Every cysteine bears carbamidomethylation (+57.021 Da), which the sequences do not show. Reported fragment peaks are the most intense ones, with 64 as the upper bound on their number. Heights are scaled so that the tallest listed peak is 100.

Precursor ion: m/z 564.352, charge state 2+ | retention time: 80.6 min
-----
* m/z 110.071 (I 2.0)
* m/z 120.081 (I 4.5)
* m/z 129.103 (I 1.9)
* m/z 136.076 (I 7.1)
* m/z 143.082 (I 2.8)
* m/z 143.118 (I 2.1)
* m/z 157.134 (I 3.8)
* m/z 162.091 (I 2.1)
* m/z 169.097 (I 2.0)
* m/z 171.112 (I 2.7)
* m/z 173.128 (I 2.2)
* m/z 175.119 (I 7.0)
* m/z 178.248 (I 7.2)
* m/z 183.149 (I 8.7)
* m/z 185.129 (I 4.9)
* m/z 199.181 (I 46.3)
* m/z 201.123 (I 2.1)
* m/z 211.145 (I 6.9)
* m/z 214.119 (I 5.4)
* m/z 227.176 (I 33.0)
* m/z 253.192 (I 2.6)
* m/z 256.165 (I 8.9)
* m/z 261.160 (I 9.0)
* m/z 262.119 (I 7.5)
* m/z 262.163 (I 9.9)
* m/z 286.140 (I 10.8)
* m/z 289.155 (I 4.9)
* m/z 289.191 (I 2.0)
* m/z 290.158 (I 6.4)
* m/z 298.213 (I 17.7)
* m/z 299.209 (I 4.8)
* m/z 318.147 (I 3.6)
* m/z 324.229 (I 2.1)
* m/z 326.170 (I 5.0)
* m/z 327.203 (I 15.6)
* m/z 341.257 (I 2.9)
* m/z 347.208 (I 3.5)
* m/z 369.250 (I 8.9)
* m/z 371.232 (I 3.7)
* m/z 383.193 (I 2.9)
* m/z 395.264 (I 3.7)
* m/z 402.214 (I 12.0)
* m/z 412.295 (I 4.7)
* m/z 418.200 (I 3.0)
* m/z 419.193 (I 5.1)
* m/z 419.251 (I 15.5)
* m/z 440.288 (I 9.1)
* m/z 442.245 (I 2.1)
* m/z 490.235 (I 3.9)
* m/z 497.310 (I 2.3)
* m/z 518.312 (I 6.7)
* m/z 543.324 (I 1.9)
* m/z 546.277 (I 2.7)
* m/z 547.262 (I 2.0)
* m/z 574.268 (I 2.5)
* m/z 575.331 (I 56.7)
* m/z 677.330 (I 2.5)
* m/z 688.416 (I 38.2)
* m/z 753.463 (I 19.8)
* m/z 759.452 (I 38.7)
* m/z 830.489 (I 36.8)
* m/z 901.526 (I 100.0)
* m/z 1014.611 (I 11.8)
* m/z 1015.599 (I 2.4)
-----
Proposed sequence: ILAAALGVPFR
Confidence in the match: confident
Runners-up: none
Modifications: none; Explained intensity: 72%; Bonds covered: 8 of 10; Order not shown by the fragments: V8-F10
Peak labels:
-----
* m/z 110.071 (I 2.0) "unassigned"
* m/z 120.081 (I 4.5) "immonium F"
* m/z 129.103 (I 1.9) "unassigned"
* m/z 136.076 (I 7.1) "unassigned"
* m/z 143.082 (I 2.8) "internal AA"
* m/z 143.118 (I 2.1) "internal LG-CO"
* m/z 157.134 (I 3.8) "internal LA-CO"
* m/z 162.091 (I 2.1) "unassigned"
* m/z 169.097 (I 2.0) "unassigned"
* m/z 171.112 (I 2.7) "internal LG"
* m/z 173.128 (I 2.2) "unassigned"
* m/z 175.119 (I 7.0) "y1+"
* m/z 178.248 (I 7.2) "unassigned"
* m/z 183.149 (I 8.7) "unassigned"
* m/z 185.129 (I 4.9) "internal LA"
* m/z 199.181 (I 46.3) "a2+"
* m/z 201.123 (I 2.1) "unassigned"
* m/z 211.145 (I 6.9) "unassigned"
* m/z 214.119 (I 5.4) "internal AAA"
* m/z 227.176 (I 33.0) "b2+"
* m/z 253.192 (I 2.6) "unassigned"
* m/z 256.165 (I 8.9) "internal LAA"
* m/z 261.160 (I 9.0) "unassigned"
* m/z 262.119 (I 7.5) "unassigned"
* m/z 262.163 (I 9.9) "unassigned"
* m/z 286.140 (I 10.8) "unassigned"
* m/z 289.155 (I 4.9) "unassigned"
* m/z 289.191 (I 2.0) "unassigned"
* m/z 290.158 (I 6.4) "unassigned"
* m/z 298.213 (I 17.7) "b3+"
* m/z 299.209 (I 4.8) "unassigned"
* m/z 318.147 (I 3.6) "unassigned"
* m/z 324.229 (I 2.1) "unassigned"
* m/z 326.170 (I 5.0) "unassigned"
* m/z 327.203 (I 15.6) "internal LAAA"
* m/z 341.257 (I 2.9) "a4+"
* m/z 347.208 (I 3.5) "unassigned"
* m/z 369.250 (I 8.9) "b4+"
* m/z 371.232 (I 3.7) "unassigned"
* m/z 383.193 (I 2.9) "unassigned"
* m/z 395.264 (I 3.7) "unassigned"
* m/z 402.214 (I 12.0) "y3-NH3+"
* m/z 412.295 (I 4.7) "a5+"
* m/z 418.200 (I 3.0) "unassigned"
* m/z 419.193 (I 5.1) "unassigned"
* m/z 419.251 (I 15.5) "unassigned"
* m/z 440.288 (I 9.1) "b5+"
* m/z 442.245 (I 2.1) "unassigned"
* m/z 490.235 (I 3.9) "unassigned"
* m/z 497.310 (I 2.3) "unassigned"
* m/z 518.312 (I 6.7) "y4+"
* m/z 543.324 (I 1.9) "unassigned"
* m/z 546.277 (I 2.7) "unassigned"
* m/z 547.262 (I 2.0) "unassigned"
* m/z 574.268 (I 2.5) "unassigned"
* m/z 575.331 (I 56.7) "y5+"
* m/z 677.330 (I 2.5) "unassigned"
* m/z 688.416 (I 38.2) "y6+"
* m/z 753.463 (I 19.8) "unassigned"
* m/z 759.452 (I 38.7) "y7+"
* m/z 830.489 (I 36.8) "y8+"
* m/z 901.526 (I 100.0) "y9+"
* m/z 1014.611 (I 11.8) "y10+"
* m/z 1015.599 (I 2.4) "unassigned"
-----

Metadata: organism=Moorella thermoacetica ATCC 39073. The sample: strain: ATCC 39073. Proteins were subjected to digestion with trypsin. Spectra were recorded on Orbitrap Fusion Lumos using HCD fragmentation.